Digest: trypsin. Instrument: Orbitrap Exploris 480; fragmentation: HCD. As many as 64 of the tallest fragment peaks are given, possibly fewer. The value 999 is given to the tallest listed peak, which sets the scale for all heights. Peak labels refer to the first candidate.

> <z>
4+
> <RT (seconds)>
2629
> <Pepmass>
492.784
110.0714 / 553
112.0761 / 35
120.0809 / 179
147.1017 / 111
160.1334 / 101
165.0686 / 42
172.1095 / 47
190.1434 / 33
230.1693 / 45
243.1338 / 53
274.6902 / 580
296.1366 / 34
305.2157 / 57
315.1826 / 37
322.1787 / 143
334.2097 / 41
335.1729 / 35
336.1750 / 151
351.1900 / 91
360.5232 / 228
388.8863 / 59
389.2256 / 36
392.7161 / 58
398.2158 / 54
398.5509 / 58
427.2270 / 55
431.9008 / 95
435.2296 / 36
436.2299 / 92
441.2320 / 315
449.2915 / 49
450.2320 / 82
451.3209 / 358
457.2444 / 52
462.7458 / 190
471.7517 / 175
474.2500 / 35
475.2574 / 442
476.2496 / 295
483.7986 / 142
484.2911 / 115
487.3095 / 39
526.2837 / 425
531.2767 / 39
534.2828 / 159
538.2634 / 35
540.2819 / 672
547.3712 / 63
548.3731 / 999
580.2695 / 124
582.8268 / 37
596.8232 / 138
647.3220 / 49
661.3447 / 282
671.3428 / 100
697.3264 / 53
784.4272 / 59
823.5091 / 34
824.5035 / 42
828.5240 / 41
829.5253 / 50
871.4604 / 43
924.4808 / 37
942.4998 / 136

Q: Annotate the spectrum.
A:
y1 +K(tmtpro)	451.3209
y2 +P	548.3731
y2(2+)	274.6902
b2 +(tmtpro)-ND	534.2828
b3 +H	671.3428
b3(2+)	336.1750
b4 +I	784.4272
b4(2+)	392.7161
b5 +S	871.4604
b5(2+)	436.2299
b6 +A	942.4998
b6(2+)	471.7517
b7(2+) +H	540.2819
b7(3+)	360.5232
b8(2+) +L	596.8232
b8(3+)	398.2158
b9(2+) +E	661.3447
b9(3+)	441.2320
b10(3+) +V	474.2500
b5-18(2+)	427.2270
b6-18	924.4808
b6-18(2+)	462.7458
b7-18(2+)	531.2767
int LE	243.1338
int SAH	296.1366
immonium H	110.0714
cleaved tag	305.2157
b8(3+) M+1	398.5509

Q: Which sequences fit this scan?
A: (tmtpro)-NDHISAHLEVPK(tmtpro)
Estimated confidence: confident

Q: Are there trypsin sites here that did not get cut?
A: None were missed.

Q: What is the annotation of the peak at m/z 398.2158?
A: That's b8(3+) at m/z 398.2158, in other words the first 8 residues (NDHISAHL), charge 3+.

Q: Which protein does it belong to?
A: Titin (TTN, Q8WZ42), residues 15364 to 15375.